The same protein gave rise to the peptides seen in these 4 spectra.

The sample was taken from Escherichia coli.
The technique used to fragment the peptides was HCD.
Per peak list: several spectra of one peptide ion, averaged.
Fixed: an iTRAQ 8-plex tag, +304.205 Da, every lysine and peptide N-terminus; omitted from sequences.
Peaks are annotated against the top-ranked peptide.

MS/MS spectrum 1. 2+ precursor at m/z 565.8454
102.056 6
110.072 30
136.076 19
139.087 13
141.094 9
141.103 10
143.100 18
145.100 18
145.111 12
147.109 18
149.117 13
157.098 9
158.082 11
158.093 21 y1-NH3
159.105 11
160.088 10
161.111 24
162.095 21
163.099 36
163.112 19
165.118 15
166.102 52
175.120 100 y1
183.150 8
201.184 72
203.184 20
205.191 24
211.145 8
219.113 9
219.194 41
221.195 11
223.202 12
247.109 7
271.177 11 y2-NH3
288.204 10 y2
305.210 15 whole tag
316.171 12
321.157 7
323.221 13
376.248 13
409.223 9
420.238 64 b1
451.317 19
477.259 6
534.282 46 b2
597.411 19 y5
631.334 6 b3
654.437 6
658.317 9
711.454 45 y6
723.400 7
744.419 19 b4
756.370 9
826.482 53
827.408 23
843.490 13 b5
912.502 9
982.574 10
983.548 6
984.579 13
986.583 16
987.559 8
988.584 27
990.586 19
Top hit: DNPLVIR
How sure: almost certain

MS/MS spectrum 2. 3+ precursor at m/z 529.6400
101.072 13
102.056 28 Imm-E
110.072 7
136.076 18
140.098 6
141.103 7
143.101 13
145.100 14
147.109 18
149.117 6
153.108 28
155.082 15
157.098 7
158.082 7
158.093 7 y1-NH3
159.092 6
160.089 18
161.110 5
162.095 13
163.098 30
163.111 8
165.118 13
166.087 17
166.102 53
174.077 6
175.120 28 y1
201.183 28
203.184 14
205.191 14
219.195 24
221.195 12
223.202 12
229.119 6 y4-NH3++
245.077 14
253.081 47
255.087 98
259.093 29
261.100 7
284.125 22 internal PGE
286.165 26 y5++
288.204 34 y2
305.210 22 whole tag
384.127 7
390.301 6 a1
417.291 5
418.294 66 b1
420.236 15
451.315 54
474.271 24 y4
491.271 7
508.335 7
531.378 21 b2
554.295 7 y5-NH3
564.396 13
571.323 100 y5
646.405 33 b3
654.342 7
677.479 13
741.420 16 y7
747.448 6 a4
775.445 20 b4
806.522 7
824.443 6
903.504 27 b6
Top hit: ILDEAGLPGELR
How sure: almost certain

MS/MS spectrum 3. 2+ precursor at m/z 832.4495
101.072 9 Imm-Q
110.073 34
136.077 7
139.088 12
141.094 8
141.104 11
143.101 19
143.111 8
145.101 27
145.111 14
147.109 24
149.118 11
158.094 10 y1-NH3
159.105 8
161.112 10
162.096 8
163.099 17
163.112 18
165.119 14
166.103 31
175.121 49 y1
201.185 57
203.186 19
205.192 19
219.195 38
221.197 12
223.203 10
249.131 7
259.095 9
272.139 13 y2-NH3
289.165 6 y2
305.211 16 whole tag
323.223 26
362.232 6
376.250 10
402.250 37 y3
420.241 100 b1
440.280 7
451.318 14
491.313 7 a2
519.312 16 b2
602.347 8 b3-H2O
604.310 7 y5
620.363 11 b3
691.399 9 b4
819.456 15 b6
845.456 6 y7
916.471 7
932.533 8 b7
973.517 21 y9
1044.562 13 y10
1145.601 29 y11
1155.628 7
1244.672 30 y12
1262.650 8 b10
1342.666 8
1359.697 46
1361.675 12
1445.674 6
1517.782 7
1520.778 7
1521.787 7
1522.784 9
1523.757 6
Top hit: DVTAGAIQSDINR
How sure: almost certain

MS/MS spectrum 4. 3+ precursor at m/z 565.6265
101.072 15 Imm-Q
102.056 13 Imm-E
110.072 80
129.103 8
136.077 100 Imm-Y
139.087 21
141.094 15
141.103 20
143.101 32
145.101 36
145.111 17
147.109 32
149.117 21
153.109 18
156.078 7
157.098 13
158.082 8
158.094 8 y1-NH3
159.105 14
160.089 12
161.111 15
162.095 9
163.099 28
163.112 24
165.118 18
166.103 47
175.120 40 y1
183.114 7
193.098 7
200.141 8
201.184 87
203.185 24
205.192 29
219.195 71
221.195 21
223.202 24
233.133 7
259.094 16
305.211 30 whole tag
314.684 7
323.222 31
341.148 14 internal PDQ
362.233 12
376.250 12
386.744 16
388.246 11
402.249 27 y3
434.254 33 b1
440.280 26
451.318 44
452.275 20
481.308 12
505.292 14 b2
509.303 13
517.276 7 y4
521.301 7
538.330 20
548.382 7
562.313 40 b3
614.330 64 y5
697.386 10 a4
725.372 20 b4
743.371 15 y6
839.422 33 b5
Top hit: EAGYNIEPDQVR
How sure: almost certain

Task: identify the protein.
Bifunctional aspartokinase/homoserine dehydrogenase 2 (metL, P00562).

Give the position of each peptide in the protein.
ILDEAGLPGELR (375-386), EAGYNIEPDQVR (683-694), DNPLVIR (780-786), DVTAGAIQSDINR (793-805).

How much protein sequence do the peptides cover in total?
Covered residues: 44/810 (5%).